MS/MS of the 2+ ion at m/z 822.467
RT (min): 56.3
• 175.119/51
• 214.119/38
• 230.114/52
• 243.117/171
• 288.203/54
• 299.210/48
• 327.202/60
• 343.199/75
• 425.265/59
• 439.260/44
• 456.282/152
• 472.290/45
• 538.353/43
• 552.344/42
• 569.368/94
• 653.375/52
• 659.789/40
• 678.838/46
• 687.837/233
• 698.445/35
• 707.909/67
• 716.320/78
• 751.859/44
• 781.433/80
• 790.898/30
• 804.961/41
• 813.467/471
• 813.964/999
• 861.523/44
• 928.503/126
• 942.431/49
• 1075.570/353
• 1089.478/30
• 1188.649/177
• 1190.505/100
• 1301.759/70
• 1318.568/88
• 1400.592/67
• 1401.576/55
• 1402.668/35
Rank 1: QTLLIFFQDLHIR [0.99]
Intensity explained: 67% | Backbone bonds with an ion: 11 of 12 | Precursor neutral mass: 1642.919 Da | Residues whose order the peaks leave open: Q1-T2
Interpreted peaks: 175.119 y1+ | 230.114 b2+ | 288.203 y2+ | 343.199 b3+ | 425.265 y3+ | 439.260 b4-NH3+ | 456.282 b4+ | 538.353 y4+ | 552.344 b5-NH3+ | 569.368 b5+ | 653.375 y5+ | 707.909 y11++ | 781.433 y6+ | 813.467 precursor-H2O++ | 813.964 precursor-NH3++ | 928.503 y7+ | 1075.570 y8+ | 1188.649 y9+

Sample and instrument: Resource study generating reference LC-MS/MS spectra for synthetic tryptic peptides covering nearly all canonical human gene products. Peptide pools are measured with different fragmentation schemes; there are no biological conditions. Recorded for this sample: run type: standard. Frag. method: HCD. Material: synthetic peptides.